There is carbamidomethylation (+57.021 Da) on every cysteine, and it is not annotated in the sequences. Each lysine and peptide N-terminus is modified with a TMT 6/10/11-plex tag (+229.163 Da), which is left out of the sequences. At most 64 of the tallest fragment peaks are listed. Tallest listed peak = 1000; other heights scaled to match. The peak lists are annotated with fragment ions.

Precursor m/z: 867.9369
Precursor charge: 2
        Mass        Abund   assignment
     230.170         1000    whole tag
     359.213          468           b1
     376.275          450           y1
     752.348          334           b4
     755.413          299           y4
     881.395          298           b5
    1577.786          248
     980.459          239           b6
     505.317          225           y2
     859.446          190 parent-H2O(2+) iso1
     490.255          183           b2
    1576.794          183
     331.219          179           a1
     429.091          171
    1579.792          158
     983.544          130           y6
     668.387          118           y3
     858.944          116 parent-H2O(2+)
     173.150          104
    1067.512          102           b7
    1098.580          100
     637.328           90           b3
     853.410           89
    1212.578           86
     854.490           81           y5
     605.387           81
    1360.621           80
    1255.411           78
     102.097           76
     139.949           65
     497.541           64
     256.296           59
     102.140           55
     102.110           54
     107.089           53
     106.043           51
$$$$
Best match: EMFDEVSYEK
Confidence in the match: 0.99
Alternative assignments: none in contention
PTMs: only the fixed ones; Theoretical neutral mass: 1733.8588 Da; Backbone bonds with an ion: 9 of 9; Protein: Endoplasmic reticulum aminopeptidase 1 (Erap1, Q9JJ22); Observed mass: 1733.859 Da; Stretches of unproven order: none

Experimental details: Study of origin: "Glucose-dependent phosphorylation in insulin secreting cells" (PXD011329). Sample: Rattus norvegicus. Experimental condition: strain: INS-1E; material: cell lysate; medium: Krebs-Ringer bicarbonate HEPES buffer; multiplexed conditions: high glucose 16.7 mM and low glucose 2.5 mM at 5, 30 and 60 min. The enzyme used for digestion was trypsin. Data were collected on LTQ Orbitrap Elite.